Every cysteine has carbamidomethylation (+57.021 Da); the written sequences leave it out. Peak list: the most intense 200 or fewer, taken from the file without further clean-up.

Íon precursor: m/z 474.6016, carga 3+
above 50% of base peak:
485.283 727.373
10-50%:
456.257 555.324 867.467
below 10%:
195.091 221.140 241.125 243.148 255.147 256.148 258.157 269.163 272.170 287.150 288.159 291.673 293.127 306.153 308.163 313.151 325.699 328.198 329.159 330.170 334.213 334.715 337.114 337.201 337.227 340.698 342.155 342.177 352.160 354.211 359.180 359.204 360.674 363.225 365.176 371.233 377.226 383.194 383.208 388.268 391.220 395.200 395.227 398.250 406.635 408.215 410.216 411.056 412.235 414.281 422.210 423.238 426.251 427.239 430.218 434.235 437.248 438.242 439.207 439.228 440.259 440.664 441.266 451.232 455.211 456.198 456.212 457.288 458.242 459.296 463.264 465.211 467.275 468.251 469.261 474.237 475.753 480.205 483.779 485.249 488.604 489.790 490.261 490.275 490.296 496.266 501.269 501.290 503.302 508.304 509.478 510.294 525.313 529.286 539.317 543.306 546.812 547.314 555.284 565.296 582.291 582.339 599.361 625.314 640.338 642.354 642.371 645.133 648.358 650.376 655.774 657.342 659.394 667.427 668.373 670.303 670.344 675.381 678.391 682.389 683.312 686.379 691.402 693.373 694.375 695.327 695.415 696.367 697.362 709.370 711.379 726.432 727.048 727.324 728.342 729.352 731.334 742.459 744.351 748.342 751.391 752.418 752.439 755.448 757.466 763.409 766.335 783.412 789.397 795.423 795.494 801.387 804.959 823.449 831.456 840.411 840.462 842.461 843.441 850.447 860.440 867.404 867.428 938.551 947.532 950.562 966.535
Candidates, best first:
  TRLNPIGDVPSPR, probability 99%
Modifications: none; Formula: C61H104N20O19; Precursor error: +3.0 ppm; Stretches of unproven order: T1-R2, L3-N4, P12-R13
Identified fragments:
243.15 → b4 2+
255.15 → y2-NH3
258.16 → b2
269.16 → y5-H2O 2+
272.17 → y2
291.67 → b5 2+
342.18 → y3-NH3
354.21 → b3-NH3
359.20 → y3
383.19 → PIGD internal
434.24 → b8 2+
438.24 → y4-H2O
439.23 → y4-NH3
456.26 → y4
457.29 → a4
467.28 → b4-H2O
468.25 → b4-NH3
469.26 → y9 2+
483.78 → b9 2+
485.28 → b4
555.32 → y5
582.34 → b5
667.43 → a6
670.34 → y6
678.39 → b6-NH3
695.42 → b6
709.37 → y7-H2O
727.37 → y7
752.44 → b7
840.46 → y8
850.45 → b8-NH3
867.47 → b8
966.54 → b9

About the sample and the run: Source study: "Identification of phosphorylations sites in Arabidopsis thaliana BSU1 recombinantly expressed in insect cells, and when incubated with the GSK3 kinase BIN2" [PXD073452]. The sample was taken from Arabidopsis thaliana. The study maps in vitro phosphorylation sites of the Arabidopsis phosphatase BSU1 (Kelch domain, phosphatase domain and full-length protein) expressed in baculovirus-infected insect cells. The proteins were analysed alone (control) or after incubation with the GSK3 kinase BIN2 expressed in E. coli, with ATP and MgCl2. Cleavage enzyme: chymotrypsin.